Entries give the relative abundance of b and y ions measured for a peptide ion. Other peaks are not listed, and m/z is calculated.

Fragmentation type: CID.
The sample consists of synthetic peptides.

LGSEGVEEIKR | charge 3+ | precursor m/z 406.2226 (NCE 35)
152.111 1 y2^2
171.113 31 b2
175.119 4 y1
208.653 1 y3^2
258.145 4 b3
416.298 93 y3
444.209 1 b5
480.261 1 y8^2
545.341 6 y4
552.288 100 y10^2
672.320 1 b7
674.383 6 y5
773.452 1 y6
801.362 1 b8
830.473 2 y7
914.447 1 b9
959.516 1 y8

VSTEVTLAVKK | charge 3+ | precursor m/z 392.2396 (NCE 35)
147.113 1 y1
187.108 7 b2
223.160 1 y4^2
275.208 1 y2
279.702 2 y5^2
288.155 1 b3
330.226 2 y6^2
374.276 5 y3
379.760 2 y7^2
417.198 1 b4
444.282 5 y8^2
445.313 4 y4
494.806 86 y9^2
514.803 1 b10^2
516.266 1 b5
538.322 100 y10^2
558.397 1 y5
617.314 1 b6
659.445 1 y6
730.398 1 b7
758.513 1 y7
801.435 1 b8
887.556 1 y8
900.504 1 b9

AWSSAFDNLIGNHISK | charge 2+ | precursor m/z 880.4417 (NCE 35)
258.124 2 b2
345.156 3 b3
347.229 7 y3
432.188 2 b4
441.264 1 y8^2
484.288 15 y4
498.285 1 y9^2
503.225 7 b5
555.799 1 y10^2
598.331 12 y5
629.333 4 y11^2
650.293 6 b6
655.352 100 y6
664.852 6 y12^2
707.331 2 b13^2
708.367 19 y13^2
751.884 52 y14^2
765.320 19 b7
768.436 53 y7
807.389 5 b15^2
844.923 12 y15^2
881.520 1 y8
992.447 19 b9
995.563 56 y9
1105.531 20 b10
1110.590 50 y10
1162.553 3 b11
1257.659 58 y11
1276.596 6 b12
1328.696 14 y12
1413.655 10 b13
1415.728 12 y13
1502.760 17 y14
1526.739 24 b14
1613.771 7 b15

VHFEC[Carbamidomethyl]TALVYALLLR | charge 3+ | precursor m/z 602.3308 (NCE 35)
175.119 4 y1
201.147 1 y3^2
237.135 1 b2
257.126 1 b4^2
288.203 41 y2
293.208 1 y5^2
374.739 12 y6^2
384.203 1 b3
387.666 1 b6^2
401.287 40 y3
423.184 3 b7^2
424.274 8 y7^2
479.726 29 b8^2
480.816 10 y8^2
513.246 1 b4
514.371 36 y4
516.334 2 y9^2
529.260 63 b9^2
585.408 34 y5
610.792 9 b10^2
646.311 48 b11^2
646.873 48 y11^2
702.853 72 b12^2
748.472 56 y6
759.395 100 b13^2
774.324 2 b6
784.929 2 y13^2
815.937 64 b14^2
845.361 11 b7
847.540 15 y7
958.445 18 b8
960.624 6 y8
1031.661 1 y9
1057.514 11 b9
1220.577 1 b10
1291.614 1 b11
1404.698 1 b12
1517.782 1 b13

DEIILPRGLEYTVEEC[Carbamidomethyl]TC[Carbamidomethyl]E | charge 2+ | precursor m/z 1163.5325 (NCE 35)
358.161 10 b3
409.139 8 y3
471.245 17 b4
504.298 1 b9^2
569.169 23 y4
584.329 13 b5
650.351 3 b11^2
681.382 9 b6
698.212 16 y5
750.409 2 b13^2
823.345 2 y13^2
827.255 33 y6
837.483 12 b7
871.872 45 y14^2
879.451 12 b15^2
894.504 5 b8
926.323 28 y7
928.414 58 y15^2
959.467 6 b16^2
984.956 17 y16^2
1007.588 31 b9
1009.991 10 b17^2
1027.371 34 y8
1041.498 16 y17^2
1090.006 31 b18^2
1106.019 15 y18^2
1136.631 53 b10
1190.434 26 y9
1299.694 52 b11
1319.477 15 y10
1400.742 34 b12
1432.561 1 y11
1489.582 8 y12
1499.810 100 b13
1628.853 47 b14
1645.683 2 y13
1742.736 83 y14
1757.896 38 b15
1855.820 27 y15
1917.926 13 b16
1968.904 2 y16

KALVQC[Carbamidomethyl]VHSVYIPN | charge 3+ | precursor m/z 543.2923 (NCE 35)
157.115 1 b3^2
200.139 1 b2
230.114 18 y2
313.223 1 b3
343.198 1 y3
400.228 1 b7^2
412.292 1 b4
415.214 2 y7^2
464.748 1 y8^2
468.758 1 b8^2
512.274 1 b9^2
561.808 1 b10^2
605.329 1 y5
608.793 1 y10^2
643.340 10 b11^2
658.327 1 y11^2
692.361 1 y6
699.882 100 b12^2
700.381 100 b6
714.869 1 y12^2
748.408 3 b13^2
750.387 3 y13^2
799.449 1 b7
829.420 1 y7
928.489 1 y8
936.508 1 b8
1023.540 1 b9
1088.519 1 y9
1122.609 1 b10
1285.672 1 b11

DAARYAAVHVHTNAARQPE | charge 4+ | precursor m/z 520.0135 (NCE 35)
148.060 1 y1
187.071 4 b2
207.608 2 b4^2
245.113 27 y2
258.108 1 b3
265.140 1 y4^2
289.140 2 b5^2
300.659 3 y5^2
319.163 1 b9^3
324.659 9 b6^2
336.177 7 y6^2
360.177 14 b7^2
373.172 2 y3
393.199 6 y7^2
397.872 7 b11^3
409.711 9 b8^2
414.210 15 b4
420.546 37 y11^3
431.555 13 b12^3
453.569 16 y12^3
477.248 8 y13^3
478.241 34 b9^2
500.927 15 y14^3
529.273 39 y4
555.281 3 y15^3
561.786 32 y10^2
568.961 27 b16^3
577.273 10 b5
596.305 55 b11^2
600.310 82 y5
611.647 48 b17^3
630.316 56 y11^2
630.994 100 y17^3
643.998 5 b18^3
646.828 13 b12^2
648.310 24 b6
654.673 8 y18^3
671.347 91 y6
679.850 17 y12^2
703.850 23 b13^2
715.368 17 y13^2
719.347 52 b7
739.368 21 b14^2
750.887 6 y14^2
774.887 2 b15^2
785.390 17 y7
818.416 31 b8
832.419 1 y15^2
886.438 6 y8
910.469 1 y16^2
955.474 2 b9
1023.497 5 y9
1054.543 9 b10
1122.565 1 y10

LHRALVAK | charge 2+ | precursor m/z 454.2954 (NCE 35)
147.113 19 y1
218.150 26 y2
251.150 13 b2
251.173 13 y5^2
296.190 7 b5^2
317.218 11 y3
329.224 1 y6^2
345.724 17 b6^2
381.243 41 b7^2
397.753 35 y7^2
407.251 8 b3
430.302 10 y4
478.288 4 b4
501.340 10 y5
591.373 21 b5
657.441 22 y6
690.441 85 b6
761.478 100 b7
794.500 3 y7

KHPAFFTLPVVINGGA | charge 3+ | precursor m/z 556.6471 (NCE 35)
182.111 1 b3^2
204.098 3 y3
266.161 1 b2
291.163 2 b5^2
318.141 7 y4
363.214 1 b3
364.698 4 b6^2
415.221 9 b7^2
431.225 6 y5
434.251 2 b4
471.763 100 b8^2
520.290 24 b9^2
530.293 19 y6
569.824 9 b10^2
581.319 3 b5
619.358 46 b11^2
629.362 2 y7
675.900 51 b12^2
726.414 20 y8
728.388 5 b6
732.922 23 b13^2
761.432 31 b14^2
770.420 1 y15^2
789.943 94 b15^2
829.436 4 b7
839.499 4 y9
940.546 1 y10
942.520 17 b8
1039.572 1 b9
1087.615 1 y11